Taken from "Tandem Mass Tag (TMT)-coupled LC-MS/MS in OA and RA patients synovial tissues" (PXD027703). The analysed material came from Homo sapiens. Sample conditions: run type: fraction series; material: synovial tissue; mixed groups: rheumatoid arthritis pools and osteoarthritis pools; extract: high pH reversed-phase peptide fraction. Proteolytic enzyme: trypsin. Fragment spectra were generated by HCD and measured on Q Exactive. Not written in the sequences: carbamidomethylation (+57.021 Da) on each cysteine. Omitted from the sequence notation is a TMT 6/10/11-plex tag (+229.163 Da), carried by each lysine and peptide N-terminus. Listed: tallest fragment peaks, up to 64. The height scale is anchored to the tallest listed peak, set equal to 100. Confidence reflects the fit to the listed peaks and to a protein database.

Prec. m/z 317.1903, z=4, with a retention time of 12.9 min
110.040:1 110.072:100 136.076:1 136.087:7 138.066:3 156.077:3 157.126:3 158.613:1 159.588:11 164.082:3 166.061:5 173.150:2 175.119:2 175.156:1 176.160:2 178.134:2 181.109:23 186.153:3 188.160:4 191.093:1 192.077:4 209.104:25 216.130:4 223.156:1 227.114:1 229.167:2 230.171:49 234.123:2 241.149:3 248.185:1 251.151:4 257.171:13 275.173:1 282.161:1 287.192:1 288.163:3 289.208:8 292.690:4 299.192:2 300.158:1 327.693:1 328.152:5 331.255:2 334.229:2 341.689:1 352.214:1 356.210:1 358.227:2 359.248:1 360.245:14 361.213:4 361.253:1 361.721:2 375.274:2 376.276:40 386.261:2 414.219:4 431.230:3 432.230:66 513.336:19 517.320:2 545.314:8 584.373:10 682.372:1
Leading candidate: SDLHAHK
Confidence: 98%
Other contenders: none close
Mods: only the fixed ones
Calculated monoisotopic mass: 1264.7294 Da
Mass error: +2.2 ppm
Cleavages seen: 5 of 6
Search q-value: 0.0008
Observed mass: 1264.732 Da
Termini: one end was not made by the enzyme
Residues the ladder does not order: S1-D2
Peak identities: 376.276 [y1]; 513.336 [y2]; 257.171 [y2²⁺]; 584.373 [y3]; 292.690 [y3²⁺]; 241.149 [y4³⁺]; 432.230 [b2]; 545.314 [b3]; 682.372 [b4]; 341.689 [b4²⁺]; 359.248 [y1-NH3]; 414.219 [b2-H2O]; 289.208 [a1]; 517.320 [a3]; 181.109 [int. HA-CO]; 209.104 [int. HA]; 223.156 [int. LH-CO]; 251.151 [int. LH]; 110.072 [imm(H)]; 230.171 [cleaved tag]